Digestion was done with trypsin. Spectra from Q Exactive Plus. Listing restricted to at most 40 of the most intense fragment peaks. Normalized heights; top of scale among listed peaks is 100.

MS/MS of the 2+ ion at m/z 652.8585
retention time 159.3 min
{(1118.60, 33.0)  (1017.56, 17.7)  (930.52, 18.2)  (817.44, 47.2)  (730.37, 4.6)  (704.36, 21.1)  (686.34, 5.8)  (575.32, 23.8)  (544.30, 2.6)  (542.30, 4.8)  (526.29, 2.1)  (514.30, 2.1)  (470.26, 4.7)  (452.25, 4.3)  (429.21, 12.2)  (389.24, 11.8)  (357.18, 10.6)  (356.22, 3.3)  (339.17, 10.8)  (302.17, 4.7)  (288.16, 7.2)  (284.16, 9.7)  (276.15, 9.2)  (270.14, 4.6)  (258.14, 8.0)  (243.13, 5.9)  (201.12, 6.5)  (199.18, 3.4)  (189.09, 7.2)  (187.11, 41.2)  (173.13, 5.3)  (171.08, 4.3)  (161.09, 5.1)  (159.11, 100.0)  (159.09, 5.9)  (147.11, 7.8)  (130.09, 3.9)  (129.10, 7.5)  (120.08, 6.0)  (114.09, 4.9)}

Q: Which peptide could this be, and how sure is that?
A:
1. SVTSILEWLEK, 99%

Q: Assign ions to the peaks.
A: y(1)+ at 147.11, y(2)+ at 276.15, y(3)+ at 389.24, y(4)+ at 575.32, y(5)+ at 704.36, y(6)+ at 817.44, y(7)+ at 930.52, y(8)+ at 1017.56, y(9)+ at 1118.60, b(2)+ at 187.11, b(3)+ at 288.16, y(1)-H2O+ at 129.10, y(1)-NH3+ at 130.09, y(2)-H2O+ at 258.14, y(5)-H2O+ at 686.34, b(3)-H2O+ at 270.14, b(4)-H2O+ at 357.18, b(5)-H2O+ at 470.26, a(2)+ at 159.11, internal-TS-CO at 161.09, internal-TS-H2O at 171.08, internal-VT-CO at 173.13, internal-TS at 189.09, internal-VT at 201.12, internal-LE at 243.13, internal-TSI-H2O at 284.16, internal-TSI at 302.17, internal-ILE at 356.22, internal-LEW at 429.21, internal-ILEW at 542.30, imm. W at 159.09